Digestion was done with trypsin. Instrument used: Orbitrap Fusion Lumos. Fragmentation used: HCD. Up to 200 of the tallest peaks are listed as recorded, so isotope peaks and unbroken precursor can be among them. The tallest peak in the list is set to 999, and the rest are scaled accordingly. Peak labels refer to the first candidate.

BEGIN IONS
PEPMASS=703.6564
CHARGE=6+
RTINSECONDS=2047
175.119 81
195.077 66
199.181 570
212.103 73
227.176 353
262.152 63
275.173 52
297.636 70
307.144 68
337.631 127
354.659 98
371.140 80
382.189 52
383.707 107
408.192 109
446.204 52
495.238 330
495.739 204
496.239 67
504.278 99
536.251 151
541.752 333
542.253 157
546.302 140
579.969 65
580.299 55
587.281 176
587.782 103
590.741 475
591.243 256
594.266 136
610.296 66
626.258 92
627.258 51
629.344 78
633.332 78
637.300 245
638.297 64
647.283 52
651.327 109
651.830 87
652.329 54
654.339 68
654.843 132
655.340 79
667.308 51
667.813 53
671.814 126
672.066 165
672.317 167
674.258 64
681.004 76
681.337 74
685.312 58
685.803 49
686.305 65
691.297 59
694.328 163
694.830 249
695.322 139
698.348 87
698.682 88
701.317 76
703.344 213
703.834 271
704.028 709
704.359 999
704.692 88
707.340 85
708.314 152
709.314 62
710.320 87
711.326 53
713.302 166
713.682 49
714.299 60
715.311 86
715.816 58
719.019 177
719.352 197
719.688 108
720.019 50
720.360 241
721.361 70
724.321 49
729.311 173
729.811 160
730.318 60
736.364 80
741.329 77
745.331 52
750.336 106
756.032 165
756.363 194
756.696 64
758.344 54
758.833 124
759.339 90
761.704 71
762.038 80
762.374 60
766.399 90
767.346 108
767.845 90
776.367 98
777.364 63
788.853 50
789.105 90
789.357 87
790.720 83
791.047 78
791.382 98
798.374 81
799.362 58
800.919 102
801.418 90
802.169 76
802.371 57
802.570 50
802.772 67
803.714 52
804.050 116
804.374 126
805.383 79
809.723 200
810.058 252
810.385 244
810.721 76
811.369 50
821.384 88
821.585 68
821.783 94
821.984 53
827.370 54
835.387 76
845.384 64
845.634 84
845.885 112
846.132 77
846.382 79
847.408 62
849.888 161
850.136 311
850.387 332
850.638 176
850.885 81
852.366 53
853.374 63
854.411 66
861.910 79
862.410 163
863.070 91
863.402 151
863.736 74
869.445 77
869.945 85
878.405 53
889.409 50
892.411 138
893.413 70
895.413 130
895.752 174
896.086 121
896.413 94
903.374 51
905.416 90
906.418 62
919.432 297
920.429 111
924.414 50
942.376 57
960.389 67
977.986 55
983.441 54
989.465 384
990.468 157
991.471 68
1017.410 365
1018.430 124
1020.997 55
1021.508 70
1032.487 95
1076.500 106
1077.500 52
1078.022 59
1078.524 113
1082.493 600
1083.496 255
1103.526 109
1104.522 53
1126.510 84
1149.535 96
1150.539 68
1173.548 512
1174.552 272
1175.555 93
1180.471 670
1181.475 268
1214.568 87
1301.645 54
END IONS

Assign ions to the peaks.
m/z 175.119: y1
m/z 195.077: b2-NH3
m/z 212.103: b2
m/z 262.152: y2
m/z 354.659: b7^2+
m/z 382.189: PFH internal
m/z 495.238: y10^2+
m/z 495.739: y10^2+ iso1
m/z 496.239: y10^2+ iso2
m/z 546.302: y5
m/z 579.969: y17^3+
m/z 580.299: y17^3+ iso1
m/z 587.281: y12^2+
m/z 587.782: y12^2+ iso1
m/z 594.266: PGSTNH internal
m/z 626.258: PFHED internal
m/z 627.258: PFHED internal iso1
m/z 633.332: y6
m/z 651.327: y13^2+
m/z 651.830: y13^2+ iso1
m/z 652.329: y13^2+ iso2
m/z 681.004: y20^3+
m/z 681.337: y20^3+ iso1
m/z 708.314: b7
m/z 709.314: b7 iso1
m/z 715.311: b13-NH3^2+
m/z 715.816: b13-NH3^2+ iso1
m/z 719.019: y21^3+
m/z 719.352: y21^3+ iso1
m/z 719.688: y21^3+ iso2
m/z 720.019: y21^3+ iso3
m/z 720.360: y7
m/z 721.361: y7 iso1
m/z 758.344: b14-H2O^2+
m/z 758.833: b14-NH3^2+
m/z 759.339: b14-NH3^2+ iso1
m/z 761.704: y22^3+
m/z 762.038: y22^3+ iso1
m/z 762.374: y22^3+ iso2
m/z 767.346: b14^2+
m/z 767.845: b14^2+ iso1
m/z 790.720: y23^3+
m/z 791.047: y23^3+ iso1
m/z 791.382: y23^3+ iso2
m/z 800.919: y16^2+
m/z 801.418: y16^2+ iso1
m/z 804.374: b8-NH3
m/z 805.383: b8-NH3 iso1
m/z 809.723: y24^3+
m/z 810.058: y24^3+ iso1
m/z 821.384: b8
m/z 835.387: y8
m/z 863.070: y25^3+
m/z 863.402: y25^3+ iso1
m/z 863.736: y25^3+ iso2
m/z 869.445: y17^2+
m/z 869.945: y17^2+ iso1
m/z 892.411: y9
m/z 893.413: y9 iso1
m/z 895.413: y26^3+
m/z 895.752: y26^3+ iso1
m/z 896.086: y26^3+ iso2
m/z 896.413: y26^3+ iso3
m/z 924.414: y27^3+
m/z 989.465: y10
m/z 990.468: y10 iso1
m/z 991.471: y10 iso2
m/z 1020.997: y20^2+
m/z 1021.508: y20^2+ iso1
m/z 1076.500: y11
m/z 1077.500: y11 iso1
m/z 1078.022: y21^2+
m/z 1078.524: y21^2+ iso1
m/z 1173.548: y12
m/z 1174.552: y12 iso1
m/z 1175.555: y12 iso2
m/z 1301.645: y13

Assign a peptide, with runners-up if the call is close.
NPGSTNHIPFHEDSPC[Carbamidomethyl]GSQNSSEHSVIKPSPGDSSGNLSR (confidence 0.99)

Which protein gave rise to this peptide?
WD repeat-containing protein 47 (Wdr47, Q8CGF6), residues 546 to 585.